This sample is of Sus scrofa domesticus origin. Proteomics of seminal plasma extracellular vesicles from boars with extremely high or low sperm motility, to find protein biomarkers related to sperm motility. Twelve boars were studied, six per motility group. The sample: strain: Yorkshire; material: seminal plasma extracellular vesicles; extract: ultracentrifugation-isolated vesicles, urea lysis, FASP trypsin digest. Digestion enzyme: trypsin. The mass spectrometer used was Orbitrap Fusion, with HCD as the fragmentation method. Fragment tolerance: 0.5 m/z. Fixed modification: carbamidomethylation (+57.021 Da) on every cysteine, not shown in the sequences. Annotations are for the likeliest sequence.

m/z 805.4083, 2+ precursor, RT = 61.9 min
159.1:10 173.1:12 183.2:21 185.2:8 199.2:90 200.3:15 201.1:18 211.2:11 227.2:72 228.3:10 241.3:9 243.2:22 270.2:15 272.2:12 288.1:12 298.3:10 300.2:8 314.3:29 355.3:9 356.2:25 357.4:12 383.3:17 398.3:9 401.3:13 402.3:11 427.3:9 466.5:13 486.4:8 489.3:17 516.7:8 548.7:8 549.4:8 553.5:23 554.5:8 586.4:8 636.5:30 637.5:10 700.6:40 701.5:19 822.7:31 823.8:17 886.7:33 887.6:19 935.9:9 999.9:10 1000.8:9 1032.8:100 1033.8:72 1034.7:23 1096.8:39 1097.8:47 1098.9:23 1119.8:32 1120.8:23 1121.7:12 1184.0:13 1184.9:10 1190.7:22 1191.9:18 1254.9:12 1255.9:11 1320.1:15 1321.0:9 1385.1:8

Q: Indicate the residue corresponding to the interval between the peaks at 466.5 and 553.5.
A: The spacing of 87.0 matches serine (S), whose residue mass is 87.0.

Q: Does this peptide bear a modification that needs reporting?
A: Yes; oxidation on M13.

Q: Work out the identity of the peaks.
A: {"159.1": "immonium W", "199.2": "a2", "227.2": "b2", "356.2": "b3", "427.3": "b4", "466.5": "y4", "486.4": "a5", "548.7": "y9^2", "553.5": "y5", "554.5": "y5 M+1", "700.6": "y6", "701.5": "y6 M+1", "886.7": "y7", "887.6": "y7 M+1", "999.9": "y8", "1096.8": "y9", "1184.0": "y10 or b11-H2O", "1254.9": "y11", "1255.9": "y11 M+1"}

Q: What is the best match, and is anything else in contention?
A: LLEASPLWFSGSM[Oxidation]R, almost certain

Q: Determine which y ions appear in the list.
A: y4, y5, y6, y7, y8, y9 and y11.

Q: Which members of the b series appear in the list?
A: b2, b3 and b4.

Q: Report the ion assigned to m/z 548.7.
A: The peak at m/z 548.7 is y9^2: the last 9 residues (PLWFSGSMR), charge 2+.